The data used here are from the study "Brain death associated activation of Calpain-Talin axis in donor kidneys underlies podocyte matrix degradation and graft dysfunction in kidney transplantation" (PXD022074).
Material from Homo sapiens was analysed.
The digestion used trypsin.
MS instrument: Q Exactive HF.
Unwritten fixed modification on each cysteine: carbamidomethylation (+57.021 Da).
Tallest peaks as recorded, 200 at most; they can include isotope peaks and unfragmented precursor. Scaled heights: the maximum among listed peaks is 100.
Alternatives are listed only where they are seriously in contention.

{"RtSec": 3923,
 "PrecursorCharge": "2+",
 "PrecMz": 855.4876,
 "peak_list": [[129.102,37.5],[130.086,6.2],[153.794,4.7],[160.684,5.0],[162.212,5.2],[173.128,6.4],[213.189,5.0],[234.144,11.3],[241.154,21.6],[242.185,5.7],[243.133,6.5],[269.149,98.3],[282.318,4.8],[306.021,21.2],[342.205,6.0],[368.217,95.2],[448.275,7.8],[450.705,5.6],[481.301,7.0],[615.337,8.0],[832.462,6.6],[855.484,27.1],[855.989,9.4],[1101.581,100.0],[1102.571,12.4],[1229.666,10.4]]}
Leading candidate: [Delta:H(2)C(2)]-IEVIKPGDLGVDLTSK
How sure: low
Observed mass: 1708.961 Da
Ions assigned:
- y2, 234.144
- y4, 448.275
- y11, 1101.581
- y12, 1229.666
- y12++, 615.337
- b2, 269.149
- b3, 368.217
- b4, 481.301
- y1-H2O, 129.102
- y1-NH3, 130.086
- a2, 241.154
- precursor++, 855.484
- internal-IK, 242.185
- precursor++ 13C, 855.989